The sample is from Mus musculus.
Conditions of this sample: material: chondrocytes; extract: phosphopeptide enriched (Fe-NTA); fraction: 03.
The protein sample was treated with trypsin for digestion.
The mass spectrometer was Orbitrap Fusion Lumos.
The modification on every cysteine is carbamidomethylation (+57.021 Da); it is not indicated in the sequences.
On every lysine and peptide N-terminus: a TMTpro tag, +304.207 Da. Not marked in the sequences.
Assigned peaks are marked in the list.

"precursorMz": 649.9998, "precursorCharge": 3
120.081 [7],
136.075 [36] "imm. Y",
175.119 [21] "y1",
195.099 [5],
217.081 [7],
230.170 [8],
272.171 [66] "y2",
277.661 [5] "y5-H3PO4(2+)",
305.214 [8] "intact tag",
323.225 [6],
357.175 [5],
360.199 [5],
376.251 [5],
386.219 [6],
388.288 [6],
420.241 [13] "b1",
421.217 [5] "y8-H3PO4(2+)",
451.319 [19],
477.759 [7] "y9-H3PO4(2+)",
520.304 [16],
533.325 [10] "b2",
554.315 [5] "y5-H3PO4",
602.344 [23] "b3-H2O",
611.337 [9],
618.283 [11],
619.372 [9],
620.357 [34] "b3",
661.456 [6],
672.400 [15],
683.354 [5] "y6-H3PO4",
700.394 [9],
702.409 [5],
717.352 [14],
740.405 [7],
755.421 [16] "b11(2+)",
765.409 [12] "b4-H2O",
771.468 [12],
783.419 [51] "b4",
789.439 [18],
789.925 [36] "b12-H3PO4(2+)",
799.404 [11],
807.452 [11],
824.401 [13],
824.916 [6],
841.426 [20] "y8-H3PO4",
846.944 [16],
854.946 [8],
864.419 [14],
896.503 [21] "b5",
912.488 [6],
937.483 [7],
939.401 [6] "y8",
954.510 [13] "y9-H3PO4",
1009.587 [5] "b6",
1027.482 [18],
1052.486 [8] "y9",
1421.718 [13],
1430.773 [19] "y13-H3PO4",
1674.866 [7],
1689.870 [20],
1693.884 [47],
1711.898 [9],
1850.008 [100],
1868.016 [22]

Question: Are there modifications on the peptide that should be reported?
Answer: Yes. Modification list: phosphorylation on S12.

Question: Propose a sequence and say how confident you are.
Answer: DISYILGTEGRS[Phospho]PR - 0.99